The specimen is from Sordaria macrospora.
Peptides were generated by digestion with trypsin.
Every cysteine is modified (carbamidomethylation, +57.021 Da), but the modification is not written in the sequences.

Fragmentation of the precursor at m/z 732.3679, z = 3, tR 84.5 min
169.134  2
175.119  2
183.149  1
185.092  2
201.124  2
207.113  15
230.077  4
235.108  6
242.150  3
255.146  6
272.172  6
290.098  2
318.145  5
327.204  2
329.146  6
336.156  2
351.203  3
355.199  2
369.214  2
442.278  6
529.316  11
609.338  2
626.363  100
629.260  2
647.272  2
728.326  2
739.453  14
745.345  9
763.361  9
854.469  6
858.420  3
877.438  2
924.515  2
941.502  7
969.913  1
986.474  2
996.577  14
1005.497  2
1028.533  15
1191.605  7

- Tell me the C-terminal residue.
  Arginine [R].

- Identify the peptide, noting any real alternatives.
  - SFTVDNVLQYSSDIPSGLPR (confidence 99%)

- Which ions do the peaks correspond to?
  175.119  y1
185.092  internal PS
201.124  internal TV
207.113  a2
230.077  internal DN
235.108  b2
242.150  internal LQ
255.146  y2-NH3
272.172  y2
290.098  internal SSD
318.145  b3-H2O
327.204  internal NVL
329.146  internal VDN
336.156  b3
355.199  internal IPSG
442.278  y4
529.316  y5
609.338  y6-NH3
626.363  y6
647.272  b6-NH3
739.453  y7
745.345  b7-H2O
763.361  b7
854.469  y8
941.502  y9
1028.533  y10
1191.605  y11

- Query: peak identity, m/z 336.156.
  The peak at m/z 336.156 is b3: the first 3 residues (SFT), charge 1+.

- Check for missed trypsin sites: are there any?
  None were missed.

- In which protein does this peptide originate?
  DUF155 domain-containing protein (SMACR_01646, A0A8S9A1C5), residues 42 to 61.